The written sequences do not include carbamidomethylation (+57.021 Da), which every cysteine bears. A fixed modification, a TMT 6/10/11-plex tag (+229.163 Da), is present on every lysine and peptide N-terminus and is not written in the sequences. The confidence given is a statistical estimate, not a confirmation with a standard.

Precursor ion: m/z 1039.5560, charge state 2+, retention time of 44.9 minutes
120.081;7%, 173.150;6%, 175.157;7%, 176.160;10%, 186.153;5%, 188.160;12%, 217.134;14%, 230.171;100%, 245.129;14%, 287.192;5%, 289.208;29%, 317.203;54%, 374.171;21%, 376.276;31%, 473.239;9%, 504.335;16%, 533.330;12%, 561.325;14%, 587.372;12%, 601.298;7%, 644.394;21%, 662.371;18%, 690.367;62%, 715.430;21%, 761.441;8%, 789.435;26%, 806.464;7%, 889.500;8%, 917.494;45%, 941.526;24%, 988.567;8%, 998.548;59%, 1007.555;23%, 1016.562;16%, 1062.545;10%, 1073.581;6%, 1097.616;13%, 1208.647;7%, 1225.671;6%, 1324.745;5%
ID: SPFEVQVGPEAGM[Oxidation]QK (0.99)
Intensity explained: 92%
Cleavages seen: 9 of 14
Measured neutral mass: 2077.097 Da
Residues the ladder does not order: P2-F3, P9-M13
Identified fragments:
120.081;7% = immonium F, 173.150;6% = ?, 175.157;7% = ?, 176.160;10% = ?, 186.153;5% = ?, 188.160;12% = ?, 217.134;14% = int. PF-CO, 230.171;100% = intact tag, 245.129;14% = int. PF, 287.192;5% = ?, 289.208;29% = a1+, 317.203;54% = b1+, 374.171;21% = int. PFE, 376.276;31% = y1+, 473.239;9% = int. PFEV, 504.335;16% = y2+, 533.330;12% = a3+, 561.325;14% = b3+, 587.372;12% = y3-CH4SO+, 601.298;7% = int. PFEVQ, 644.394;21% = y4-CH4SO+, 662.371;18% = a4+, 690.367;62% = b4+, 715.430;21% = y5-CH4SO+, 761.441;8% = a5+, 789.435;26% = b5+, 806.464;7% = ?, 889.500;8% = a6+, 917.494;45% = b6+, 941.526;24% = y7-CH4SO+, 988.567;8% = a7+, 998.548;59% = b7-H2O+, 1007.555;23% = precursor-CH4SO++, 1016.562;16% = b7+, 1062.545;10% = y8+, 1073.581;6% = b8+, 1097.616;13% = y9-CH4SO+, 1208.647;7% = ?, 1225.671;6% = y10-CH4SO+, 1324.745;5% = y11-CH4SO+

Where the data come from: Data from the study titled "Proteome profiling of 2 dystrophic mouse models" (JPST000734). The sample was taken from Mus musculus. Recorded for this sample: strain: C57BL/6 background; material: tibialis anterior muscle; health: mixed: healthy and Duchenne muscular dystrophy models; multiplexed genotypes: wild type, mdx, mdx52 (3 mice each); fraction: IEF fraction 48. The proteins underwent trypsin digestion. Data were collected with HCD fragmentation on Q Exactive.